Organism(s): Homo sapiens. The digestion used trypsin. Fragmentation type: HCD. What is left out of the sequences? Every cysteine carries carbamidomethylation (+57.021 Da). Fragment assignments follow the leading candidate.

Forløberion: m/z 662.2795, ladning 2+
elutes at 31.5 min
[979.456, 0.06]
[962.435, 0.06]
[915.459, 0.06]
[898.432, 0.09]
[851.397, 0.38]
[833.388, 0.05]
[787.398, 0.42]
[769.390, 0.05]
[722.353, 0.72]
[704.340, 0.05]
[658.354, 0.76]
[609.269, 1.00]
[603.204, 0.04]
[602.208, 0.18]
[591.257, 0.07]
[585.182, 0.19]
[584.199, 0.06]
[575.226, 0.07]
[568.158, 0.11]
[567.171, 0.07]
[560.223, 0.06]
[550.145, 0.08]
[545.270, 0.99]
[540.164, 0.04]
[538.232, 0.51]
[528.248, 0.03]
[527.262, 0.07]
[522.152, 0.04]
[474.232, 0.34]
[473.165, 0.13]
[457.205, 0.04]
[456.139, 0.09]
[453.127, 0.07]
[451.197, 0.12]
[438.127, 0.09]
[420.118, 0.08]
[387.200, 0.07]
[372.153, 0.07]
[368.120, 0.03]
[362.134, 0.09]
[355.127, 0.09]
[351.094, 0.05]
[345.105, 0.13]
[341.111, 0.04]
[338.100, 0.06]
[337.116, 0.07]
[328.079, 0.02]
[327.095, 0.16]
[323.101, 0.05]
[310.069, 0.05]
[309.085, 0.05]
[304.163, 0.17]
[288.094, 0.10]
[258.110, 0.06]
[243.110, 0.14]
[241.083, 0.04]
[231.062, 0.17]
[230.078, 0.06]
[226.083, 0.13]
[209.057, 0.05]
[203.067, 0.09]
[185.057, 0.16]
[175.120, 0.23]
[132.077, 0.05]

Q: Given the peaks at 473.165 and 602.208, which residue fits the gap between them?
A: They sit 129.043 apart, and that matches glutamate (E) (residue mass 129.043).

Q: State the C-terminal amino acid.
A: Arginine [R].

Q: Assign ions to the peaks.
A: 175.120: y1 +R; 304.163: y2 +E; 451.197: y3 +M(ox); 538.232: y4 +S; 609.269: y5 +A; 722.353: y6 +I; 851.397: y7 +E; 979.456: y8 +Q; 231.062: b2 +DD; 345.105: b3 +N; 473.165: b4 +Q; 602.208: b5 +E; 387.200: y3-CH4SO; 474.232: y4-CH4SO; 545.270: y5-CH4SO; 591.257: y5-H2O; 658.354: y6-CH4SO; 704.340: y6-H2O; 787.398: y7-CH4SO; 833.388: y7-H2O; 915.459: y8-CH4SO; 962.435: y8-NH3; 327.095: b3-H2O; 328.079: b3-NH3; 456.139: b4-NH3; 584.199: b5-H2O; 585.182: b5-NH3; 203.067: a2; 230.078: internal DN; 243.110: internal NQ; 258.110: internal QE; 372.153: internal NQE

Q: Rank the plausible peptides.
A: {"DDNQEIASM(ox)ER": "99%"}

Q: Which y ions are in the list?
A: y1, y2, y3, y4, y5, y6, y7 and y8.